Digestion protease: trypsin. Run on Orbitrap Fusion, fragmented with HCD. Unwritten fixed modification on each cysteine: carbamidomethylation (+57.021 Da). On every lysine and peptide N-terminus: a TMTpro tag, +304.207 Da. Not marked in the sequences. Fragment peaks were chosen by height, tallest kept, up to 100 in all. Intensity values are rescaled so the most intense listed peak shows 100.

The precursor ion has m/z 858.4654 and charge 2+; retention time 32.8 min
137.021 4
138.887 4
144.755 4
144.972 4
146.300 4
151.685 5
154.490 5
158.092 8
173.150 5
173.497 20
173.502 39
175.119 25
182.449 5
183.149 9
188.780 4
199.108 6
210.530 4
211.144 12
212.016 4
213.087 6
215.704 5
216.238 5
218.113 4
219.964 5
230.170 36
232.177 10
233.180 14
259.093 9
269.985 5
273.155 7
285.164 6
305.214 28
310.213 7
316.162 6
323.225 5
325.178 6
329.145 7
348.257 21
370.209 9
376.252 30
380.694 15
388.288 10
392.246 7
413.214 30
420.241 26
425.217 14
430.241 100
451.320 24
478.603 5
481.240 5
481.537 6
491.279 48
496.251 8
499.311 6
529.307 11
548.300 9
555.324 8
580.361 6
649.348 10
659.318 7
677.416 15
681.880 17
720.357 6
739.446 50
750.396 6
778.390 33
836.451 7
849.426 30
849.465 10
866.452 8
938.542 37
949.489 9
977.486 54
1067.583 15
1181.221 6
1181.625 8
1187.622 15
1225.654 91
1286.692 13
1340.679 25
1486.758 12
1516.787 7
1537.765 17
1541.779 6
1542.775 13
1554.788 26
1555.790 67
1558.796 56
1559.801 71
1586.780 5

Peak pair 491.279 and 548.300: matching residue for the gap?
The gap equals 57.021 and corresponds to glycine (G), which has a residue mass of 57.021.

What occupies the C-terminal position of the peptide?
Arginine, symbol R.

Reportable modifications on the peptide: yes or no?
None to report.

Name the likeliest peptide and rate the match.
ADGTEAQPLVPTGR (confident, 99%)

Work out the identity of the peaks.
158.09 = y1-NH3 | 175.12 = y1 | 183.15 = PL-CO internal | 199.11 = PT internal | 211.14 = PL internal | 305.21 = tag ion | 310.21 = PLV internal | 316.16 = y3-NH3 | 329.15 = EAQ internal | 348.26 = a1 | 376.25 = b1 | 413.21 = y4-NH3 | 430.24 = y4 | 491.28 = b2 | 529.31 = y5 | 548.30 = b3 | 649.35 = b4 | 739.45 = y7 | 750.40 = a5 | 778.39 = b5 | 849.43 = b6 | 849.47 = p-H2O++ | 938.54 = y9 | 949.49 = a7 | 977.49 = b7 | 1067.58 = y10 | 1187.62 = b9 | 1225.65 = y12 | 1286.69 = b10 | 1340.68 = y13

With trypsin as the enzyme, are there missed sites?
None were missed.

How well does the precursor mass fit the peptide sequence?
The m/z should be 858.4660 in theory, so the error is -0.7 ppm.

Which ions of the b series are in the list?
b1, b2, b3, b4, b5, b6, b7, b9 and b10.